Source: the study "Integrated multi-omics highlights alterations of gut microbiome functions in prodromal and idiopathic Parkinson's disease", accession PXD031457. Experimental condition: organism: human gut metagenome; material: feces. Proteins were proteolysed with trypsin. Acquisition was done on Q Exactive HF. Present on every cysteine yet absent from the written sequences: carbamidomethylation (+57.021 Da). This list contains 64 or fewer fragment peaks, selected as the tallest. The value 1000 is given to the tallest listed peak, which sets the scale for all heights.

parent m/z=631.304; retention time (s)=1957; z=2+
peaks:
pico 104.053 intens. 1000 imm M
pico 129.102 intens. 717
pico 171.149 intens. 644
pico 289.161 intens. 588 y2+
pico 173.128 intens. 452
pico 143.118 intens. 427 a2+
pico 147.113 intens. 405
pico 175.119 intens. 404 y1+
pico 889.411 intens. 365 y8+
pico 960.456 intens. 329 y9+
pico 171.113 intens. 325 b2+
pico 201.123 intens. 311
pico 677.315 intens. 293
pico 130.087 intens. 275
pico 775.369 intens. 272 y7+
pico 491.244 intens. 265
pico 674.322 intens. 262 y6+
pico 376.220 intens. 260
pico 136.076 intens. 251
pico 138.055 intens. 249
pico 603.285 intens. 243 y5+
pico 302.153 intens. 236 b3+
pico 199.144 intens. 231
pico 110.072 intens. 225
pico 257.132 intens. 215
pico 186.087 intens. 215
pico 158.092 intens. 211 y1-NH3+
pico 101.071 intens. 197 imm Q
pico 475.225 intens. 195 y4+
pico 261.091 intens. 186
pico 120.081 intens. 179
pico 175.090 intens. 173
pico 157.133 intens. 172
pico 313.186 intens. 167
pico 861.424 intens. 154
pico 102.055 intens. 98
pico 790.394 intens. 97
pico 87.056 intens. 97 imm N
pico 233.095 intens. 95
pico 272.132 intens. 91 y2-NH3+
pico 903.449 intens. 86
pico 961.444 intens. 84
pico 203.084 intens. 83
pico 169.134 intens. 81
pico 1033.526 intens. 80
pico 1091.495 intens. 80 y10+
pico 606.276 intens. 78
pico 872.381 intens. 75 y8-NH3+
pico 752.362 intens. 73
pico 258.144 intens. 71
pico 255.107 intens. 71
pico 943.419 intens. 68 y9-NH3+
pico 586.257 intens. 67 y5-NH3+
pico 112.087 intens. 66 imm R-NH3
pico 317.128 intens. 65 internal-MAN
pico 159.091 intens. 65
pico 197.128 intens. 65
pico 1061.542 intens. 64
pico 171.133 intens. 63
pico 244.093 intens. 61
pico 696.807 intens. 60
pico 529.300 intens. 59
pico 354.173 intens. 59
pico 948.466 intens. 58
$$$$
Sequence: GLMANTAQADNR
Conf.: firm
Modified residues: none | Elemental formula: C49H84N18O19S | Calculated monoisotopic mass: 1260.5881 Da | Backbone bonds with an ion: 9 of 11 | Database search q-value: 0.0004 | Observed mass: 1260.593 Da